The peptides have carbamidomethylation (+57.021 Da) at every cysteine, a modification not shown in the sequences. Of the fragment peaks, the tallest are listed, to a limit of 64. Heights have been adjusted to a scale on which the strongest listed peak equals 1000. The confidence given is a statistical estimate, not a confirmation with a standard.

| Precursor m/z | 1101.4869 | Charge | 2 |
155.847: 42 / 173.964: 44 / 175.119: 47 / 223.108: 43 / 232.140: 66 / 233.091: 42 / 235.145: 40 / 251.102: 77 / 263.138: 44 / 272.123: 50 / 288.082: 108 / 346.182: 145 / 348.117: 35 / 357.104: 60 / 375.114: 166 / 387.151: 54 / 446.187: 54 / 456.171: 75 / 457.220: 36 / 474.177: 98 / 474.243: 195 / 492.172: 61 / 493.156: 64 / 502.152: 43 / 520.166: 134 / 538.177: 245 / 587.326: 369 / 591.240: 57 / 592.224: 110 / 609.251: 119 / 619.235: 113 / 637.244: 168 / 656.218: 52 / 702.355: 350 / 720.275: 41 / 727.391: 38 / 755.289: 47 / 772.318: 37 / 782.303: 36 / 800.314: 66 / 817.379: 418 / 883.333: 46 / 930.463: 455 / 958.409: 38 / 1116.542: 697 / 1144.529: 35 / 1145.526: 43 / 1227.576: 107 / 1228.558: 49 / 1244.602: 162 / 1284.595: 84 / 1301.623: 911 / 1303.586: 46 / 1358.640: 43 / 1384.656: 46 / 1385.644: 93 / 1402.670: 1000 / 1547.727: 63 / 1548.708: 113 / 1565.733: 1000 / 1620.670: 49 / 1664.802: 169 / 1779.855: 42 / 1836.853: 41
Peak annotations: {"175.119": "y1 +R", "232.140": "y2 +G", "346.182": "y3 +N", "474.243": "y4 +Q", "587.326": "y5 +I", "702.355": "y6 +D", "817.379": "y7 +D", "930.463": "y8 +L", "1116.542": "y9 +W", "1244.602": "y10 +Q", "1301.623": "y11 +G", "1402.670": "y12 +T", "1565.733": "y13 +Y", "1664.802": "y14 +V", "1836.853": "y16 +GD", "251.102": "b2 +YS", "538.177": "b5 +DGD", "637.244": "b6 +V", "800.314": "b7 +Y", "457.220": "y4-NH3", "1227.576": "y10-NH3", "1284.595": "y11-NH3", "1384.656": "y12-H2O", "1385.644": "y12-NH3", "1547.727": "y13-H2O", "1548.708": "y13-NH3", "233.091": "b2-H2O", "348.117": "b3-H2O", "520.166": "b5-H2O", "619.235": "b6-H2O", "782.303": "b7-H2O", "223.108": "a2", "609.251": "a6", "772.318": "a7", "235.145": "internal VY-CO", "263.138": "internal VY", "272.123": "internal GDV", "288.082": "internal DGD", "375.114": "internal SDGD", "387.151": "internal DGDV"}
Peptide: YSDGDVYTGQWLDDIQNGR
Match probability: 0.99
Modified residues: none
Calculated mass: 2200.9661 Da
Precursor error: -3.1 ppm
Share of listed intensity explained: 86%
Cleavages seen: 16 of 18
Species: Segatella baroniae
Neutral mass: 2200.959 Da

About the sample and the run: Species of origin: Segatella baroniae B14. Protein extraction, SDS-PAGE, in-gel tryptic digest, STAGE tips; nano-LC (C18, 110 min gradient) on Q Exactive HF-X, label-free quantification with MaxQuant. Sample details: strain: B14; material: cells; medium: M2-B. Proteins were subjected to digestion with trypsin. Ions fragmented via HCD.